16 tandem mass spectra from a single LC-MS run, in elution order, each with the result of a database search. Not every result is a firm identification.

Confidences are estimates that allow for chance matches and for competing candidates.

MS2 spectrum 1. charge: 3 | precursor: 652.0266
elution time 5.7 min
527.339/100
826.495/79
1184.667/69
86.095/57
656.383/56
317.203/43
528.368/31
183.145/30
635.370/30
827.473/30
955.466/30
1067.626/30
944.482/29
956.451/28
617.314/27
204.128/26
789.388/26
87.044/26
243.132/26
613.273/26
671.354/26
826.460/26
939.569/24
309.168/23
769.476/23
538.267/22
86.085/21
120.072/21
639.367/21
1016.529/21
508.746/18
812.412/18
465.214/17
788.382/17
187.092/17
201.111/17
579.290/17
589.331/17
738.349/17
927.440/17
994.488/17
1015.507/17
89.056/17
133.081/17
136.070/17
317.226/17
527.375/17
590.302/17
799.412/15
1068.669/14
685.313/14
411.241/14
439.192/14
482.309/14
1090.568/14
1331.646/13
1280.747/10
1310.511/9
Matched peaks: immonium L/I (86.095), y(1) (204.128), y(4) (527.339), a(6) (589.331), b(6) (617.314), y(5)-NH3 (639.367), y(5) (656.383), y(6) (769.476), b(8) (788.382), y(7) (826.495), b(10)-NH3 (927.440), y(8) (939.569), b(10) (944.482), b(11) (1015.507), y(10) (1067.626)
Match: IALDFGNGVGALGLEPILK(+57.02) (prob. 35%); else another sequence or form (prob. 65%)

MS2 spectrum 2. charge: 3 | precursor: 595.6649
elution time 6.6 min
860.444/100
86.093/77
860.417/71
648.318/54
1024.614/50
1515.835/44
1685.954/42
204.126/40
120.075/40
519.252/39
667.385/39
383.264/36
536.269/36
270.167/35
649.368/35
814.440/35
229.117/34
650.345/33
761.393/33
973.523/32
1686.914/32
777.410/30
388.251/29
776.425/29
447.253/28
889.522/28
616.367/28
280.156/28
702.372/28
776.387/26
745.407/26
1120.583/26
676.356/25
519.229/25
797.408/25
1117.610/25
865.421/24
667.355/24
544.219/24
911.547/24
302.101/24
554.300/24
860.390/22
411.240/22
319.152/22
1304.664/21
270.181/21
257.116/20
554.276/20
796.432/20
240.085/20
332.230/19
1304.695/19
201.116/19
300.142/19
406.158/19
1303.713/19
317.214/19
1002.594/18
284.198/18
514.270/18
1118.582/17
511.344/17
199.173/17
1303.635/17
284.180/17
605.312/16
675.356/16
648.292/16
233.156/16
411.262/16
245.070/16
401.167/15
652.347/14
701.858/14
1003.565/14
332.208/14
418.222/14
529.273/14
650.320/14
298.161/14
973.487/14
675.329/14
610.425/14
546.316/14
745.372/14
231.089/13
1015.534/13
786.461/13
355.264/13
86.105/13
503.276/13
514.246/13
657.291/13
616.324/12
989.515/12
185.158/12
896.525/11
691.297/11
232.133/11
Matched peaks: b(3) (270.181), y(3) (332.230), b(4) (383.264), y(4) (447.253), y(5) (546.316), y(11)++ (652.347), y(6) (675.356), y(7) (776.425), b(8) (896.525), y(9) (1002.594), y(10) (1117.610), y(11) (1303.713), y(13) (1515.835), y(15) (1685.954)
Match: VGILVWDLITEVN(+0.98)GKK (prob. 65%); else another sequence or form (prob. 35%)

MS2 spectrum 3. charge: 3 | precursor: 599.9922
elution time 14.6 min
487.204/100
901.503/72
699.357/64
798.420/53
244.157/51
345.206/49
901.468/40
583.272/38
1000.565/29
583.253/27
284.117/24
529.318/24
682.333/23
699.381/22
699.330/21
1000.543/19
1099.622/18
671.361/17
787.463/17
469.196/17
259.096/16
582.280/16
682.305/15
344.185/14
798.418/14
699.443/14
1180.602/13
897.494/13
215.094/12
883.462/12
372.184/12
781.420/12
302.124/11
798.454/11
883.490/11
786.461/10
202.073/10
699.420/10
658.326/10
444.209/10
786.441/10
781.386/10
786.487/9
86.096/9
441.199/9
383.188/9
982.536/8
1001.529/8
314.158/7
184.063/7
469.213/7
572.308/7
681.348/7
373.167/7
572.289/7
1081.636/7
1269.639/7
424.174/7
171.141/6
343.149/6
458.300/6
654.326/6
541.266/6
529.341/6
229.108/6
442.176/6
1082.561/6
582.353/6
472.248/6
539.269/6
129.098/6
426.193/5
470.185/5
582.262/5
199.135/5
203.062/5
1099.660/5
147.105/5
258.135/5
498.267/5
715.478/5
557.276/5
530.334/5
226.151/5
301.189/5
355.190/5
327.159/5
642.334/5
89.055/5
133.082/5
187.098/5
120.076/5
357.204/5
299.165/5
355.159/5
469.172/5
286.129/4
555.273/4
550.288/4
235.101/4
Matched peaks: no ion series assigned
Match: not identified

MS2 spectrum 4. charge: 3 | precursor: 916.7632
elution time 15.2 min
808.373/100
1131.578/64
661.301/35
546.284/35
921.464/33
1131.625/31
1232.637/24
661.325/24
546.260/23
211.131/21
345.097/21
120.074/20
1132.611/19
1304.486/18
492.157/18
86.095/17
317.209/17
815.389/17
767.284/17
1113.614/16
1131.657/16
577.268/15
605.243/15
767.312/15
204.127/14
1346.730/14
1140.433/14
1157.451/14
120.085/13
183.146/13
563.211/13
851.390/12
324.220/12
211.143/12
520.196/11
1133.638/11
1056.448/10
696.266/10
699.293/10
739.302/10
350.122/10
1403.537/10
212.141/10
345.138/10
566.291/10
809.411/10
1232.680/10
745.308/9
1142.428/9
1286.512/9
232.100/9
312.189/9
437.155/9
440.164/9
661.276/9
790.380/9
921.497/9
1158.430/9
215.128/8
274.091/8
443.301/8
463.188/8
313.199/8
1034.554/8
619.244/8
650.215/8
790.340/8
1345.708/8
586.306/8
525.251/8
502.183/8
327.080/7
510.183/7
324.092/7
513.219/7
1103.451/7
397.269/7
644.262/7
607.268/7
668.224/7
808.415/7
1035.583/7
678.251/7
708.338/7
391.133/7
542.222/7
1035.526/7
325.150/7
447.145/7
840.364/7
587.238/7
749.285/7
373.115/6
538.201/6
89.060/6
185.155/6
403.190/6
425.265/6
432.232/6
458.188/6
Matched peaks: immonium L/I (86.095), int ITP (312.189), b(4) (345.138), y(6) (546.284), b(6)-H2O (650.215), y(7) (661.325), b(6) (668.224), a(7) (739.302), b(7)-H2O (749.285), b(7) (767.312), y(8)-H2O (790.380), y(8) (808.373), y(9) (921.464), y(10) (1034.554), y(11)-H2O (1113.614), y(11) (1131.625), b(11) (1157.451), y(12) (1232.637), b(12)-H2O (1286.512), b(12) (1304.486), y(13) (1345.708)
Match: ASGEYC(+57.02)VSTDSFVITPLIFN(+0.98)GGDIGK (prob. 90%)

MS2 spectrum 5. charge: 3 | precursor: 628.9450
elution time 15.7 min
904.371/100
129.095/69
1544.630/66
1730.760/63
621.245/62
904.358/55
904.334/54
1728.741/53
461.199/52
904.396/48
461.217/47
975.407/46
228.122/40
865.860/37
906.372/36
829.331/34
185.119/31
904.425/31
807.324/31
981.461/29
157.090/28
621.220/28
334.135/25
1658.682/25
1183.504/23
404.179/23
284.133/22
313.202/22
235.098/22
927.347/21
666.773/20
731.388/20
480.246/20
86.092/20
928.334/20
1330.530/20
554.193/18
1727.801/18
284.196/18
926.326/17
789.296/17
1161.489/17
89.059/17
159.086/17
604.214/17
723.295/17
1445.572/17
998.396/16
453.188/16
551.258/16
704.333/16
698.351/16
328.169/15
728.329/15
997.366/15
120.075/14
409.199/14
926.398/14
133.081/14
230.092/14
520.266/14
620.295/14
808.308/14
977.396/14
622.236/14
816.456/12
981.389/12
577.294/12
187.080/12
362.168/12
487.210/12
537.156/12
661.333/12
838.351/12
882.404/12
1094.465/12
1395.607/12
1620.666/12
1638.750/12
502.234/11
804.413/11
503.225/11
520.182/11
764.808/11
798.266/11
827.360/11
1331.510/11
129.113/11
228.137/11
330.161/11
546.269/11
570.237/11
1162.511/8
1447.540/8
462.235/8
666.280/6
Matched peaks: b(3) (228.137), int VAL (284.196), y(4) (461.217), b(6) (577.294), y(5)-NH3 (604.214), y(5) (621.245), y(11)++ (723.295), y(6) (807.324), y(7) (904.371), y(8) (975.407), b(9) (981.461), y(9) (1161.489), y(11) (1445.572), y(12) (1544.630), y(14) (1728.741)
Match: GVALVDFWAPWC(+57.02)GPC(+57.02)K + a sodium ion in place of a proton (+21.982 Da) (site open) (prob. 90%)

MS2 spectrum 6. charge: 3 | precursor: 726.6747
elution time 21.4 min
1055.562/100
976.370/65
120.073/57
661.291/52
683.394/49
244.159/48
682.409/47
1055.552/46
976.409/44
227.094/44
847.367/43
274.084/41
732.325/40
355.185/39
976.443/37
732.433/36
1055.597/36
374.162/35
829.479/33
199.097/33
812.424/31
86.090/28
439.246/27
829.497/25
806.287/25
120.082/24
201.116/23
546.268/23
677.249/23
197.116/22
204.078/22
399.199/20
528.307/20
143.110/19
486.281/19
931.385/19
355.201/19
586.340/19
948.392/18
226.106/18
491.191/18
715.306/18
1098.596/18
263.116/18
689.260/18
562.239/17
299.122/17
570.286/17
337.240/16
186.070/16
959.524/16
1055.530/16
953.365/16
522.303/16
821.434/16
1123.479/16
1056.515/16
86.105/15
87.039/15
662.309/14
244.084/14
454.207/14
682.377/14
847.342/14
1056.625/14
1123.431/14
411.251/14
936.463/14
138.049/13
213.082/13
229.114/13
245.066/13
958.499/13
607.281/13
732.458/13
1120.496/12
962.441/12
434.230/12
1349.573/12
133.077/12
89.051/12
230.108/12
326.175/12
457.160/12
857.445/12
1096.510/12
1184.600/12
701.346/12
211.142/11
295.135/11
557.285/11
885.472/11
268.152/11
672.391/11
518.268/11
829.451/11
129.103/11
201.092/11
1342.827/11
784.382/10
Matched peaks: immonium F (120.082), y(2) (244.159), y(3)-H2O (355.201), b(3) (399.199), y(4) (486.281), int PMFD (491.191), b(4) (546.268), int PEFPV (570.286), b(5) (661.291), y(6) (682.409), b(6) (732.325), y(7) (829.479), b(7) (847.367), y(8) (958.499), b(8) (976.409), y(9) (1055.562), b(9) (1123.479), b(11) (1349.573)
Match: (+57.02)-LPMFDADEFPEFPVIEPK (prob. 55%); else LPM(+57.02)FDADEFPEFPVIEPK (prob. 30%); else another sequence or form (prob. 15%)
Same sequence; the site is what is uncertain.

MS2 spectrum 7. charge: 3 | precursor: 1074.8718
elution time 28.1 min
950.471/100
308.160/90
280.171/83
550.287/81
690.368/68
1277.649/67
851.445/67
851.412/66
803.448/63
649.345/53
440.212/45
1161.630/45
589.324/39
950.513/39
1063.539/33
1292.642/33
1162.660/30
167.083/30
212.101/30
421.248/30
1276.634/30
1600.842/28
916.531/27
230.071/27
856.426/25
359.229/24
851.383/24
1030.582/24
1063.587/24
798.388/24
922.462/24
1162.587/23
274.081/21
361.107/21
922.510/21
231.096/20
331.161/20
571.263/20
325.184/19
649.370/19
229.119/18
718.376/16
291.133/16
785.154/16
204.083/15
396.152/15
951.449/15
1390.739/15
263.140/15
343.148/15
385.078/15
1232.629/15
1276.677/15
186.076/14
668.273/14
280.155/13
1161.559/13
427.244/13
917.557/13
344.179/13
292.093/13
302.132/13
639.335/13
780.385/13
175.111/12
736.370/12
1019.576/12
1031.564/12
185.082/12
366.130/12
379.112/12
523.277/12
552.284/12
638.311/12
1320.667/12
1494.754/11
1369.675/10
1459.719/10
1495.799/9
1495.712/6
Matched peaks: a(2) (280.171), int VSD (302.132), b(5)++ (325.184), int TTQ (331.161), int TEI (344.179), b(3) (421.248), int PNLD (440.212), b(9)-H2O++ (523.277), b(4) (550.287), y(5) (589.324), b(11)-NH3++ (638.311), b(5) (649.370), y(6) (690.368), b(6)-H2O (718.376), y(7) (803.448), b(7) (851.412), y(15)-NH3++ (856.426), y(8) (916.531), b(8) (950.513), y(9) (1030.582), b(9) (1063.587), y(10) (1161.630), y(11) (1276.677), b(11) (1292.642), b(13) (1494.754), y(14) (1600.842)
Match: (+57.02)-HLIEVSDVINDTTQPNLDMNLLTTEIAR (prob. 50%); else H(+57.02)LIEVSDVINDTTQPNLDMNLLTTEIAR (prob. 20%); else another sequence or form (prob. 30%)
Same sequence; the site is what is uncertain.

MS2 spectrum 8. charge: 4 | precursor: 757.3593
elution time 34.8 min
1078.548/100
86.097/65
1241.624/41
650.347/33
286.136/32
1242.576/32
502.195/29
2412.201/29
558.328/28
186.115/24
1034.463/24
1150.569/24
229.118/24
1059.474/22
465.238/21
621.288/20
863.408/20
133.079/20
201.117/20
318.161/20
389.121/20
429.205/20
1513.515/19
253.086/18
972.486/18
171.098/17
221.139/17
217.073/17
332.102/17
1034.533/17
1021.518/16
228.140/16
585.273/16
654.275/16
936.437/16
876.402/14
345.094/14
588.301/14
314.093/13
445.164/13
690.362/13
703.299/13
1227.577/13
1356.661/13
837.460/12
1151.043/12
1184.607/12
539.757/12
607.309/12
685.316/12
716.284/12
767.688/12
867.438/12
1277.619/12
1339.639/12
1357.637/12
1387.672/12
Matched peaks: immonium L/I (86.097), b(3) (286.136), y(5) (465.238), y(15)++ (867.438), y(9) (1021.518), y(10) (1078.548), y(11) (1241.624), y(21) (2412.201)
Match: LGDTDLIAEVEHDYTIYGEELK(+57.02)FGGGK (prob. 30%); else another sequence or form (prob. 70%)

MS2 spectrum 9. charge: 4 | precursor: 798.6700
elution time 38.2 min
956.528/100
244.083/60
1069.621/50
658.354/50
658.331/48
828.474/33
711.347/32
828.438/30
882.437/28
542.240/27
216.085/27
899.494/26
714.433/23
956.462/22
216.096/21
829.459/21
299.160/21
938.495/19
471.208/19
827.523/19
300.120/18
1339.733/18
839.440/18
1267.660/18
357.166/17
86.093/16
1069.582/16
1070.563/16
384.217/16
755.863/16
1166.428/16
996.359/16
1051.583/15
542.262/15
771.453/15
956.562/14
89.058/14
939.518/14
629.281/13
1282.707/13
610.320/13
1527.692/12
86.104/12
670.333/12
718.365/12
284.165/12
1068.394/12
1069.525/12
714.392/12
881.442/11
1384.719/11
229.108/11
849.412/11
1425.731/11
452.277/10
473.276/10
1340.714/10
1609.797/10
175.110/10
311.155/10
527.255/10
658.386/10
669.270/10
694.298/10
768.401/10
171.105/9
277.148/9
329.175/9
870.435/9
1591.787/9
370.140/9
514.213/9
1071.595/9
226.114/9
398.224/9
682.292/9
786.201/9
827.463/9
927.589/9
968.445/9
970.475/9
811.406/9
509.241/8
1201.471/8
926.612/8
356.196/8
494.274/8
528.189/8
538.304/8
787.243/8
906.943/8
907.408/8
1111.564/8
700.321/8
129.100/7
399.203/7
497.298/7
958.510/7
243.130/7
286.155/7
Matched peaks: immonium L/I (86.093), a(2) (216.096), a(3) (329.175), b(4) (471.208), y(4) (473.276), int PSDVD (514.213), b(5) (542.262), b(6) (629.281), y(6) (658.354), b(7)-NH3 (669.270), b(15)-NH3++ (755.863), y(7) (771.453), y(8) (828.474), b(17)++ (870.435), y(9) (899.494), y(10) (956.528), y(11) (1069.621), b(11) (1111.564), b(26)++ (1267.660), y(13) (1282.707), y(14) (1339.733), b(15) (1527.692)
Match: (+57.02)-DALNASGLKPSDVDSVILGNVLGAGLGQNIAR (prob. 35%); else another sequence or form (prob. 65%)

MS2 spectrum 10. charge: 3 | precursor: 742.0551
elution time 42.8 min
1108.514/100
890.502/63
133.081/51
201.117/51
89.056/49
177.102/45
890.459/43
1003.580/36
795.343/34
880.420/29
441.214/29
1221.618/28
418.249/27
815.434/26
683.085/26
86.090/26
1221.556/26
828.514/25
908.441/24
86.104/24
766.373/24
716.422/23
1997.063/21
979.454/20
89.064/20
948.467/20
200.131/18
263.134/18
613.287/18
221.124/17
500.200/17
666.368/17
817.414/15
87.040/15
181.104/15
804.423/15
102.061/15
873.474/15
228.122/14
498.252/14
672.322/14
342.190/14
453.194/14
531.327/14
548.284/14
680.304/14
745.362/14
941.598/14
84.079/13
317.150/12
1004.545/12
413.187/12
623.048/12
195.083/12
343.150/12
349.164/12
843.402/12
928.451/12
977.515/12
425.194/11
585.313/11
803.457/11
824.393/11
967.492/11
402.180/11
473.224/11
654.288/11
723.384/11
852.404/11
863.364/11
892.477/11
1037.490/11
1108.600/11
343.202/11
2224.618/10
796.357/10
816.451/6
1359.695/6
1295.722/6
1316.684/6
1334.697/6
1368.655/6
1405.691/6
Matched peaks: y(7) (716.422), y(8) (803.457), y(9)-NH3 (873.474), y(9) (890.502), b(8) (908.441), y(10) (1003.580), b(10) (1108.514), b(11) (1221.618), b(12)-H2O (1316.684), b(12) (1334.697)
Match: DLNLSN(+0.98)HIAEILSSNAISALK (prob. 40%); else DLN(+0.98)LSNHIAEILSSNAISALK (prob. 25%); else another sequence or form (prob. 35%)
Same sequence; the site is what is uncertain.

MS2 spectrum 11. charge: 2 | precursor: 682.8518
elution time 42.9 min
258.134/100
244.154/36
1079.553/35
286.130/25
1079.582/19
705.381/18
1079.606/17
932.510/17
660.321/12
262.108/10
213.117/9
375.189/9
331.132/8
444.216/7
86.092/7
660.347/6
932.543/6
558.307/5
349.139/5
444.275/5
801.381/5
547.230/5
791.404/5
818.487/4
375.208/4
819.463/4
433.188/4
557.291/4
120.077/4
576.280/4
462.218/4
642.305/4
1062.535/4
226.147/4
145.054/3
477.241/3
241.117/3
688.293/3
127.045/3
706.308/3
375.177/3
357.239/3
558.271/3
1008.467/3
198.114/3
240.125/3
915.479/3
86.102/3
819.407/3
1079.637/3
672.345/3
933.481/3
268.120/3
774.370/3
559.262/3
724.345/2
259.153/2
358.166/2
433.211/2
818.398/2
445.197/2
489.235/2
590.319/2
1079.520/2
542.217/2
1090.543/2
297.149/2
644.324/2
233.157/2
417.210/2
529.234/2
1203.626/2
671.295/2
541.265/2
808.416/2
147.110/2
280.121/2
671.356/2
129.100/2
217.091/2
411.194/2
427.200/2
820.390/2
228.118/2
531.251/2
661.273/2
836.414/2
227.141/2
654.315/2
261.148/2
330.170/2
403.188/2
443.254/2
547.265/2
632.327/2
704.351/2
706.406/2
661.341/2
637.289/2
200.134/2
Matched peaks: immonium F (120.077), y(1)-H2O (129.100), y(1) (147.110), y(2)-NH3 (227.141), y(3) (357.239), b(3) (433.211), y(4) (444.275), b(4)-H2O (529.234), y(5) (558.307), b(5) (660.347), y(6) (705.381), y(7) (818.487), y(8)-NH3 (915.479), y(8) (932.510), b(8) (1008.467), y(9)-NH3 (1062.535), y(9) (1079.582)
Match: (+57.02)-DIFNLFNSIPK (prob. 30%); else D(+57.02)IFNLFNSIPK (prob. 5%); else another sequence or form (prob. 65%)
Same sequence; the site is what is uncertain.

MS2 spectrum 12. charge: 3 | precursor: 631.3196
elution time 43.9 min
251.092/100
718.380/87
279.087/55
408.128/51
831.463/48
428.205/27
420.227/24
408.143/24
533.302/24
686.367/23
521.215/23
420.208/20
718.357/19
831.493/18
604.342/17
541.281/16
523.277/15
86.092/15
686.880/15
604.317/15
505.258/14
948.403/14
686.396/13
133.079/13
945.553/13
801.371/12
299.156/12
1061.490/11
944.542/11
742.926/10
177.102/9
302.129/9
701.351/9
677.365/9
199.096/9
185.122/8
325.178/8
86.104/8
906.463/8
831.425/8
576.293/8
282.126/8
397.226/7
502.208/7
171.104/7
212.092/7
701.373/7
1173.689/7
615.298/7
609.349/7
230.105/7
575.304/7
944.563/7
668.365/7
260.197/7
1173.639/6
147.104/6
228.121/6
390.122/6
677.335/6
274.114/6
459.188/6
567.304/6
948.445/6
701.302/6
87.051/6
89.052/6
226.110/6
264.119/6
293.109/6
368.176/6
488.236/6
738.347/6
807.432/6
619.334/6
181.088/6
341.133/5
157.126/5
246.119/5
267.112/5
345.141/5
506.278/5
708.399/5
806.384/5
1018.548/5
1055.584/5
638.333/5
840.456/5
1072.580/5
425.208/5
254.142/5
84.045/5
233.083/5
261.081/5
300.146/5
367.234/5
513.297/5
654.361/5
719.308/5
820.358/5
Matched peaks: immonium E-H2O (84.045), y(2) (260.197), b(3)-H2O (390.122), b(3) (408.143), y(3) (420.227), b(4) (521.215), y(4) (533.302), y(5) (604.342), y(12)++ (686.396), b(6)-H2O (701.302), y(6)-NH3 (701.373), y(6) (718.380), y(13)++ (742.926), b(7) (820.358), y(7) (831.463), y(8) (944.563), b(8) (948.445), y(9)-NH3 (1055.584), y(10) (1173.689)
Match: DYELPTTQLLNALC(+57.02)LK (prob. 75%); else another sequence or form (prob. 25%)

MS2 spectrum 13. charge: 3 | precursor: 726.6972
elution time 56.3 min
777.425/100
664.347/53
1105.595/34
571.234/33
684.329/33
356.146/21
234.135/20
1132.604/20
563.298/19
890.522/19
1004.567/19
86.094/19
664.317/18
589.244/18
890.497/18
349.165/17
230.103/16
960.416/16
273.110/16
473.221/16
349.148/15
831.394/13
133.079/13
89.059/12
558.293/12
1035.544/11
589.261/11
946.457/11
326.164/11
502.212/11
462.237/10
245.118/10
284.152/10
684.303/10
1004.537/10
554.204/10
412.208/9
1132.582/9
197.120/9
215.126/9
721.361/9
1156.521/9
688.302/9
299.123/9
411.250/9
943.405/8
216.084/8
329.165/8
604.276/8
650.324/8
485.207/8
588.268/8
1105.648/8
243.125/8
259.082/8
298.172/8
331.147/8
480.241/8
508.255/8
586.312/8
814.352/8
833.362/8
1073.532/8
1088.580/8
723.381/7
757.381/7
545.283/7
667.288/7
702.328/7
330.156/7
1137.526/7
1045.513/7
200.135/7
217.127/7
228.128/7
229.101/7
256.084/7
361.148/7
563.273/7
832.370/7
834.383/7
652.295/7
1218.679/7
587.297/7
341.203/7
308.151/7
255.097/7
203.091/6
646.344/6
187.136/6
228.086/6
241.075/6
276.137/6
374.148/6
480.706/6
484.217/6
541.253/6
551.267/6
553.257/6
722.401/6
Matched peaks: immonium L/I (86.094), a(2) (245.118), y(3) (349.165), int EEIT (473.221), b(4)-H2O (484.217), b(4)-NH3 (485.207), b(4) (502.212), y(5)-H2O (545.283), y(5) (563.298), b(5)-H2O (571.234), b(5) (589.261), y(6)-H2O (646.344), y(6) (664.347), b(6)-H2O (684.329), b(6) (702.328), y(7) (777.425), b(7)-NH3 (814.352), b(7) (831.394), y(8) (890.522), b(8)-NH3 (943.405), b(8) (960.416), y(9) (1004.567), b(9) (1073.532), y(10)-NH3 (1088.580), y(10) (1105.595), b(10)-H2O (1156.521), y(11) (1218.679)
Match: (+57.02)-NTTQSLEEITNIITTIDSK (prob. 70%); else another sequence or form (prob. 30%)

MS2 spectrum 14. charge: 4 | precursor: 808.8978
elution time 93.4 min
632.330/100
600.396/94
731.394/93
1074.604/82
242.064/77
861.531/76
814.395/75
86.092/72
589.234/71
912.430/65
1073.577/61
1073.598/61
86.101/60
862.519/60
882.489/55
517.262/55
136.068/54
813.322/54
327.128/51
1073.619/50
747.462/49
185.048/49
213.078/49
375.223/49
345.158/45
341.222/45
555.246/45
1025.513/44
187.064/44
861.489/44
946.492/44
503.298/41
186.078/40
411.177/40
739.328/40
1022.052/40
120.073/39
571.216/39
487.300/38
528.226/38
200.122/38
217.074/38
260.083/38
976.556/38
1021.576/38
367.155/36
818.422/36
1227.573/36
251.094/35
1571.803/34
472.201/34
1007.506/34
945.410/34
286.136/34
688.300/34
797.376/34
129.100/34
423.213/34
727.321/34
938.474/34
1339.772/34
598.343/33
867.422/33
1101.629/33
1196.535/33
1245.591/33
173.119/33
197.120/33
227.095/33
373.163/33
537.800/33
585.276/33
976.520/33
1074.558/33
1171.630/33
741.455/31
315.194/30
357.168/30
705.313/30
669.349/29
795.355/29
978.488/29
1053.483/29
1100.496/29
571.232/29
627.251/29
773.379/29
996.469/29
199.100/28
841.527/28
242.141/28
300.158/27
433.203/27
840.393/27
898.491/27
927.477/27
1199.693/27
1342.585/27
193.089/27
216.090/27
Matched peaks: b(3) (300.158), b(4) (357.168), b(5) (472.201), y(4) (503.298), b(6) (585.276), y(5) (632.330), y(6) (731.394), b(24)+++ (867.422)
Match: DAIGDLFSQIIESAHTEEELSSKVEQLSR with an M+1 precursor (prob. 60%); else DSGLDTVSVTDC(+57.02)HIVLGYLNPDNFLGGLIK (prob. 15%); else another sequence or form (prob. 25%)
More than one sequence is compatible with the scan.

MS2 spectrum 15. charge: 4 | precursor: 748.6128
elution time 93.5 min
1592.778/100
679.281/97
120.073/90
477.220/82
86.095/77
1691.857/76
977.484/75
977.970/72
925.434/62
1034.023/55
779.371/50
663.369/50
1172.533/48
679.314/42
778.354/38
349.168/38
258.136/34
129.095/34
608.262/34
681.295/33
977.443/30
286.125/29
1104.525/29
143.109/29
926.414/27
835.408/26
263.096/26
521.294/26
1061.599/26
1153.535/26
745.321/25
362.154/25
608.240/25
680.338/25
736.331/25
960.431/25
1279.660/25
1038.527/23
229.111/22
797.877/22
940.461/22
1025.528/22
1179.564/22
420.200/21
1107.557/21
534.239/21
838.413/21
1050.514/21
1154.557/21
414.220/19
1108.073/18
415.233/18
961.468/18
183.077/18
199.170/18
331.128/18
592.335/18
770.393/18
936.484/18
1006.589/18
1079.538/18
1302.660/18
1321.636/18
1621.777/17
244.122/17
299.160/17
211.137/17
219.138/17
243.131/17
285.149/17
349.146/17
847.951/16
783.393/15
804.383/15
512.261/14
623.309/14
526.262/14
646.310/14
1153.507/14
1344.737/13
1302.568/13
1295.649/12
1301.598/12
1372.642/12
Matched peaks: no ion series assigned
Match: unknown

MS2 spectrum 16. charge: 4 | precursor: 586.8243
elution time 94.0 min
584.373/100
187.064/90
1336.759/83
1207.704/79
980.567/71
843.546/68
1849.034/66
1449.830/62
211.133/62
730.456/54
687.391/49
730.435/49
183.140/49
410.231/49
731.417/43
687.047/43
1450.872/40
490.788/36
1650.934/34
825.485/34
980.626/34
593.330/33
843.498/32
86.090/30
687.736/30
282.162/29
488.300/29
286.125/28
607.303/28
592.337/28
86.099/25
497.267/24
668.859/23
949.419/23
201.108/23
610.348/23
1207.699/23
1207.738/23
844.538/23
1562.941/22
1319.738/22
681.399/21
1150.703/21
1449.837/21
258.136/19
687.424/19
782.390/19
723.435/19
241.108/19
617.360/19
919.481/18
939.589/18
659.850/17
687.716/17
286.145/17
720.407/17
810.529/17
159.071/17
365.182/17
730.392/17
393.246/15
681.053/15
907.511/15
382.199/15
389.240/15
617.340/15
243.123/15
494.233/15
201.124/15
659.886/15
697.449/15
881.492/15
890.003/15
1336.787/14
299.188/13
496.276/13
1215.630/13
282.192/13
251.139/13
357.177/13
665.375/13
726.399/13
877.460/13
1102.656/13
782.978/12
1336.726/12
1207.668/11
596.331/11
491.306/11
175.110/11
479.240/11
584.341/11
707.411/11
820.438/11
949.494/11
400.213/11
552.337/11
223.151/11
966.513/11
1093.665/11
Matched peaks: b(3) (286.145), b(4)-H2O (365.182), b(5) (496.276), y(5) (617.360), y(6) (730.456), b(8) (782.390), y(15)++ (825.485), y(7) (843.546), b(9)-H2O (877.460), y(9) (1093.665), y(10) (1150.703), y(11) (1207.704), y(13) (1449.837), y(14) (1562.941), y(17) (1849.034)
Match: DAVPLAQSLVE(+14.02)GGIHIIEVTLR (prob. 60%); else another sequence or form (prob. 40%)

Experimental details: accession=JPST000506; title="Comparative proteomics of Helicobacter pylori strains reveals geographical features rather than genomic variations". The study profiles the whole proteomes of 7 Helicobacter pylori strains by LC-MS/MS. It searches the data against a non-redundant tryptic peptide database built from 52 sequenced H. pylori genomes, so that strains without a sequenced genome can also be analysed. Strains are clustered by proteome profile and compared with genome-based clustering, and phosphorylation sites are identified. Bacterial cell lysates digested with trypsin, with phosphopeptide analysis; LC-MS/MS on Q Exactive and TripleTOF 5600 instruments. Experimental condition: organism: Helicobacter pylori. Proteolysis: trypsin.